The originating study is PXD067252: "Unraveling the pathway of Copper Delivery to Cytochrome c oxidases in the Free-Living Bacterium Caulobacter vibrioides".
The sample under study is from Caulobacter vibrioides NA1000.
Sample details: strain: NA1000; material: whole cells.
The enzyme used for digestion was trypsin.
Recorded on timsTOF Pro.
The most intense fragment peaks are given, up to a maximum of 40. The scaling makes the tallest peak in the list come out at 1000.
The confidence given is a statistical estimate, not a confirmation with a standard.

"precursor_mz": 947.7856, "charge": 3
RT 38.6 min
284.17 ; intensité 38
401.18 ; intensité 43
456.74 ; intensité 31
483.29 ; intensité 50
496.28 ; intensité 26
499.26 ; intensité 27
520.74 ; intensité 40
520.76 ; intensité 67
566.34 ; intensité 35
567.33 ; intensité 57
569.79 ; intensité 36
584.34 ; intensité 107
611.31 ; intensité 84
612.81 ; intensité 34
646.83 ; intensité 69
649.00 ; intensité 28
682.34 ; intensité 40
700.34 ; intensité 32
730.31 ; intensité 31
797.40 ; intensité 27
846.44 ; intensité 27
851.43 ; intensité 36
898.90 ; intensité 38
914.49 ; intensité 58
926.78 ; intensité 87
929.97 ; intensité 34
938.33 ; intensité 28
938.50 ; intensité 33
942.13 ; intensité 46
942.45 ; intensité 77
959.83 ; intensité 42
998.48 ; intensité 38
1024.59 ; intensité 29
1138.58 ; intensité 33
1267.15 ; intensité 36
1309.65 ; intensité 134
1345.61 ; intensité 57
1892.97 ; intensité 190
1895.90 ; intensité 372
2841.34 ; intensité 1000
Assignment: REDLPADLEVTAWTDDGEIM(ox)GVQHK, probability 90%
Modifications: oxidation on M20; Chemical formula: C121H189N33O44S; Monoisotopic mass: 2840.3287 Da; Precursor mass error: +2.2 ppm; Share of listed intensity explained: 44%; Protein match: Anthranilate synthase component II/para-aminobenzoate synthase glutamine amidotransferase component II (CCNA_01974, A0A0H3C7W3); Location: 134-158; Taxon: Caulobacter vibrioides; Stretches of unproven order: R1-D3, L4-P5, D7-V10, T11-W13, T14-Q23, H24-K25
Fragment assignments: 284.17 is y2, 401.18 is b3, 569.79 is b10 2+, 611.31 is b5, 646.83 is b12-H2O 2+, 682.34 is b6, 942.13 is parent-NH3 3+, 1138.58 is b10, 1345.61 is y12, 2841.34 is parent